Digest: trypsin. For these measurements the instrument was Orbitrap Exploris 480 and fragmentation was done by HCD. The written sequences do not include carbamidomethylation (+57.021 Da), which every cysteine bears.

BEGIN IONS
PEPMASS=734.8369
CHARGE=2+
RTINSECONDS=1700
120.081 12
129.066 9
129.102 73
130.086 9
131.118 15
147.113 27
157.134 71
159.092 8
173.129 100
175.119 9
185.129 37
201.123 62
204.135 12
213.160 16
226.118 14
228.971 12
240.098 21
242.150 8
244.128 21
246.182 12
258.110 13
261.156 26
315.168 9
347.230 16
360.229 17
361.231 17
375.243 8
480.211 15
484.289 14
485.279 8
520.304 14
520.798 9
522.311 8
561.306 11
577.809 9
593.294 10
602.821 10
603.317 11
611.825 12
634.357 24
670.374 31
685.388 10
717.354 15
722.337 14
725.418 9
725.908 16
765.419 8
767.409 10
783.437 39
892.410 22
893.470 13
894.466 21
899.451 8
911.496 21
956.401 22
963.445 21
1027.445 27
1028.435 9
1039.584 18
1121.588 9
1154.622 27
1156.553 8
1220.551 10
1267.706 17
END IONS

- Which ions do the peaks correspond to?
  y1-H2O = 129.102, y1-NH3 = 130.086, y1 = 147.113, a2 = 157.134, b2 = 185.129, y2 = 204.135, y3-H2O = 315.168, y4 = 480.211, y5 = 593.294, y6 = 722.337, y8-CH4SO = 892.410, y8 = 956.401, y9-CH4SO = 963.445, y9 = 1027.445, y11-CH4SO = 1220.551

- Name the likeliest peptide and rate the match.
  AIEQASM[+15.9949]ELM[+15.9949]EGK, confident

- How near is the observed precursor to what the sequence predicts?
  The theoretical value, m/z 734.8365, yields a relative error of +0.5 ppm.

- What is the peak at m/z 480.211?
  Ion y4 is the peak at m/z 480.211: the last 4 residues (MEGK), charge 1+.